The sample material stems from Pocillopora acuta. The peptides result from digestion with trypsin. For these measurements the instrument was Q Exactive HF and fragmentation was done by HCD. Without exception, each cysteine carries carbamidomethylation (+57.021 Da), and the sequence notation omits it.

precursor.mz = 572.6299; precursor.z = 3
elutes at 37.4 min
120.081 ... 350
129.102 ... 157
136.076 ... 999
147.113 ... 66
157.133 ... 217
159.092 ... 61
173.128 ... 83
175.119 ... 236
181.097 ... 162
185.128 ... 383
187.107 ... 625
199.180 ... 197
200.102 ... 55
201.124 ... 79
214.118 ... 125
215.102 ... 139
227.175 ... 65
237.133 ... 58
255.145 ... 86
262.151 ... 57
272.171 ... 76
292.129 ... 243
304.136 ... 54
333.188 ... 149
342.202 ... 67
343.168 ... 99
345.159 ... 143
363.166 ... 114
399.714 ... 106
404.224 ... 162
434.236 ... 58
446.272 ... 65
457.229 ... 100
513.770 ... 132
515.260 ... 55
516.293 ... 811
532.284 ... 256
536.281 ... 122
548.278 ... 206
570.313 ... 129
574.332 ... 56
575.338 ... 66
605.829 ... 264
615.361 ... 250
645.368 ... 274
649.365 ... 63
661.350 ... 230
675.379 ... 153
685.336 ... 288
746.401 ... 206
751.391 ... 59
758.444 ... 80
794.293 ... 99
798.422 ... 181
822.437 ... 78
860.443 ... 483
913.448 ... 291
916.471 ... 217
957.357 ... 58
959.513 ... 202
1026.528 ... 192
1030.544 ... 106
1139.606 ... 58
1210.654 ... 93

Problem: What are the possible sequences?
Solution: {"DVYQALLDLHNTASR": 0.99}

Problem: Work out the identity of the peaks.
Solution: 136.076: Y immonium, 187.107: a2, 185.128: internal AL, 913.448: y8, 685.336: y6, 605.829: y11²⁺, 292.129: internal YQ, 175.119: y1, 661.350: y12-NH3²⁺, 157.133: internal AL-CO, 548.278: y5, 199.180: internal LL-CO, 1026.528: y9, 798.422: y7, 333.188: y3, 215.102: b2, 513.770: y9²⁺, 570.313: y10²⁺, 363.166: internal YQA, 399.714: y7²⁺, 457.229: y8²⁺, 1210.654: y11, 342.202: internal LLD, 227.175: internal LL, 751.391: y13²⁺, 1139.606: y10, 434.236: y4, 262.151: y2, 200.102: internal QA

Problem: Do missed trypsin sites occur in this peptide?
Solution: Missed sites: 0.

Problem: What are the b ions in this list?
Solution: b2.

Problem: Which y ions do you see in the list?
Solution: y1, y2, y3, y4, y5, y6, y7, y8, y9, y10, y11 and y13.

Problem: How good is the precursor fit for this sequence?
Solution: Compared with the calculated m/z (572.6286), the error amounts to +2.3 ppm.